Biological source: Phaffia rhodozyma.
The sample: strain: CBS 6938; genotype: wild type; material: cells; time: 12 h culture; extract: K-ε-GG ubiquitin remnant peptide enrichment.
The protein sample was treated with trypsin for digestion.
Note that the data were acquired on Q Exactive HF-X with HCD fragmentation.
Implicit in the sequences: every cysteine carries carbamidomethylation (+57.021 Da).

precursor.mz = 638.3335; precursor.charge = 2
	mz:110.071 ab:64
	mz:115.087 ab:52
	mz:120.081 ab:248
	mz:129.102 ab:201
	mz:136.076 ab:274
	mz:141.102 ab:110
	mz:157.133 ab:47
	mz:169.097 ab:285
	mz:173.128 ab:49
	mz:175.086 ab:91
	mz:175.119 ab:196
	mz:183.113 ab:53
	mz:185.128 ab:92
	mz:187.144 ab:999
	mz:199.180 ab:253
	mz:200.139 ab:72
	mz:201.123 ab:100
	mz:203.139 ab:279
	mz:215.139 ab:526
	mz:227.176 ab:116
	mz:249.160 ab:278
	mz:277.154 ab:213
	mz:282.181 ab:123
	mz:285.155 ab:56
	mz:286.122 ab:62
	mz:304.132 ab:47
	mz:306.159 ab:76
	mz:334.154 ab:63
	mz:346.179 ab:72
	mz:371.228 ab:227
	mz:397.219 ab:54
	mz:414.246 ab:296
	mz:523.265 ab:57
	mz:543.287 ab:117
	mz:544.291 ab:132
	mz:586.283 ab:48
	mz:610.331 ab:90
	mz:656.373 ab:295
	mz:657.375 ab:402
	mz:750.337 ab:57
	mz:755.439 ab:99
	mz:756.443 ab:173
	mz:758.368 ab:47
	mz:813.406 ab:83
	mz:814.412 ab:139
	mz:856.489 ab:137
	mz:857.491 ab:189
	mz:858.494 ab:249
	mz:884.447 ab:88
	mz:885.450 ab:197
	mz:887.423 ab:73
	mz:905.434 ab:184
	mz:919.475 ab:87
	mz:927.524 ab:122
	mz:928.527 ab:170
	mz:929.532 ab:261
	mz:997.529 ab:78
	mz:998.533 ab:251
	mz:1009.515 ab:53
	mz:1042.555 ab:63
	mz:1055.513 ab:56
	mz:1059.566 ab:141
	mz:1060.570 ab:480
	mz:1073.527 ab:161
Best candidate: LDDK(gg)TAFPALA, 70%
Precursor neutral mass: 1274.652 Da
Ions assigned:
	mz:110.071 ab:64 <?>
	mz:115.087 ab:52 <?>
	mz:120.081 ab:248 <imm F>
	mz:129.102 ab:201 <?>
	mz:136.076 ab:274 <?>
	mz:141.102 ab:110 <?>
	mz:157.133 ab:47 <?>
	mz:169.097 ab:285 <?>
	mz:173.128 ab:49 <?>
	mz:175.086 ab:91 <?>
	mz:175.119 ab:196 <?>
	mz:183.113 ab:53 <?>
	mz:185.128 ab:92 <y2-H2O>
	mz:187.144 ab:999 <?>
	mz:199.180 ab:253 <?>
	mz:200.139 ab:72 <?>
	mz:201.123 ab:100 <a2>
	mz:203.139 ab:279 <y2>
	mz:215.139 ab:526 <?>
	mz:227.176 ab:116 <?>
	mz:249.160 ab:278 <?>
	mz:277.154 ab:213 <?>
	mz:282.181 ab:123 <?>
	mz:285.155 ab:56 <?>
	mz:286.122 ab:62 <?>
	mz:304.132 ab:47 <?>
	mz:306.159 ab:76 <?>
	mz:334.154 ab:63 <?>
	mz:346.179 ab:72 <?>
	mz:371.228 ab:227 <y4>
	mz:397.219 ab:54 <?>
	mz:414.246 ab:296 <?>
	mz:523.265 ab:57 <?>
	mz:543.287 ab:117 <?>
	mz:544.291 ab:132 <?>
	mz:586.283 ab:48 <b4>
	mz:610.331 ab:90 <?>
	mz:656.373 ab:295 <?>
	mz:657.375 ab:402 <?>
	mz:750.337 ab:57 <?>
	mz:755.439 ab:99 <?>
	mz:756.443 ab:173 <?>
	mz:758.368 ab:47 <b6>
	mz:813.406 ab:83 <?>
	mz:814.412 ab:139 <?>
	mz:856.489 ab:137 <?>
	mz:857.491 ab:189 <?>
	mz:858.494 ab:249 <?>
	mz:884.447 ab:88 <?>
	mz:885.450 ab:197 <?>
	mz:887.423 ab:73 <b7-H2O>
	mz:905.434 ab:184 <b7>
	mz:919.475 ab:87 <?>
	mz:927.524 ab:122 <?>
	mz:928.527 ab:170 <?>
	mz:929.532 ab:261 <?>
	mz:997.529 ab:78 <?>
	mz:998.533 ab:251 <?>
	mz:1009.515 ab:53 <?>
	mz:1042.555 ab:63 <?>
	mz:1055.513 ab:56 <b9-H2O>
	mz:1059.566 ab:141 <?>
	mz:1060.570 ab:480 <?>
	mz:1073.527 ab:161 <b9>